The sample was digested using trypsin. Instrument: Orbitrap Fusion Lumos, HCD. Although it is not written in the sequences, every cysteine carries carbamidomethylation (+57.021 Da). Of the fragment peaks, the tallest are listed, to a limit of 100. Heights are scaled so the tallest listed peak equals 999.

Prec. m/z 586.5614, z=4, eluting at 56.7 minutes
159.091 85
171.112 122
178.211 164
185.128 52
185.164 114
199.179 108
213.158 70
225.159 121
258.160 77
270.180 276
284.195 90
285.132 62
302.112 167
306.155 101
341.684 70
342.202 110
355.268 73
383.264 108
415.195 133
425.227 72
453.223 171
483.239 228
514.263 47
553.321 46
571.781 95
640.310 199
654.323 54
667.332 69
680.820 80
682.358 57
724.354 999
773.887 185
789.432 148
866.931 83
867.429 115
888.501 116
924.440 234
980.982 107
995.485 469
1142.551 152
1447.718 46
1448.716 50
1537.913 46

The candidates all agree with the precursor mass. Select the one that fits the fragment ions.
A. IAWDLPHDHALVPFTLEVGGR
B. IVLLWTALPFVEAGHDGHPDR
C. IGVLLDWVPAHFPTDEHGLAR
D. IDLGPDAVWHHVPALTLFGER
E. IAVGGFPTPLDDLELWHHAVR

C. How many b and y ions does each candidate match? 1 for A, 2 for B, 17 for C, 1 for D and 2 for E.

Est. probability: 99%
Peaks accounted for:
159.091 → imm W
171.112 → b2
185.128 → int LA
185.164 → int VL-28
213.158 → int VL
270.180 → b3
285.132 → int HF
302.112 → int DW
306.155 → int PAH
341.684 → y6(2+)
342.202 → int LLD
355.268 → a4
383.264 → b4
415.195 → int LDW
453.223 → int PAHF
483.239 → y13(3+)
514.263 → int LDWV
553.321 → y5
571.781 → y10(2+)
640.310 → y11(2+)
654.323 → y17(3+)
682.358 → y6
724.354 → y13(2+)
773.887 → y14(2+)
866.931 → y15(2+)
867.429 → y15(2+) isotope
924.440 → y16(2+)
980.982 → y17(2+)
995.485 → y9
1142.551 → y10